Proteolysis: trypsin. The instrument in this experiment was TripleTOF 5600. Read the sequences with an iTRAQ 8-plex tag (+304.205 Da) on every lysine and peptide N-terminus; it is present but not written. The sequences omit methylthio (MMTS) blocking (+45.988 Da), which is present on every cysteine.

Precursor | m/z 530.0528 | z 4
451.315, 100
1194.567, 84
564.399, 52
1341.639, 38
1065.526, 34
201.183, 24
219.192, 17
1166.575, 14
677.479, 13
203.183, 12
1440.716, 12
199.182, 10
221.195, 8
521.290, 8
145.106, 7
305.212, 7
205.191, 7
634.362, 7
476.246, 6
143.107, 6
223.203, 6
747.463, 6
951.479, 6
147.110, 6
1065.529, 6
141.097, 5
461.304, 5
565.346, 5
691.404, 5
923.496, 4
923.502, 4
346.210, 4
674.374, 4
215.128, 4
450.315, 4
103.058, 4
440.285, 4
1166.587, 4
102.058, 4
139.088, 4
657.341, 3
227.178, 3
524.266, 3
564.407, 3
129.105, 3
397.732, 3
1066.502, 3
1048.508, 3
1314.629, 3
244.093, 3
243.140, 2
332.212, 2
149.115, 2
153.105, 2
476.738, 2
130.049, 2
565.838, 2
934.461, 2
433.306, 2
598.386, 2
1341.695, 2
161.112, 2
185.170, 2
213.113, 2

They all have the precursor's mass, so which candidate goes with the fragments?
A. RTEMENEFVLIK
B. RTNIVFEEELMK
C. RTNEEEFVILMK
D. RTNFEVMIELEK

(A)

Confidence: 99%
Annotated peaks:
451.315 y(1)
564.399 y(2)
677.479 y(3)
691.404 b(3)
346.210 b(3)^2
951.479 b(5)
476.246 b(5)^2
1065.529 b(6)
1194.567 b(7)
1341.639 b(8)
1440.716 b(9)
433.306 y(1)-H2O
674.374 b(3)-NH3
934.461 b(5)-NH3
1048.508 b(6)-NH3
524.266 b(6)-H2O^2
1166.575 a(7)
244.093 internal-EN
305.212 whole tag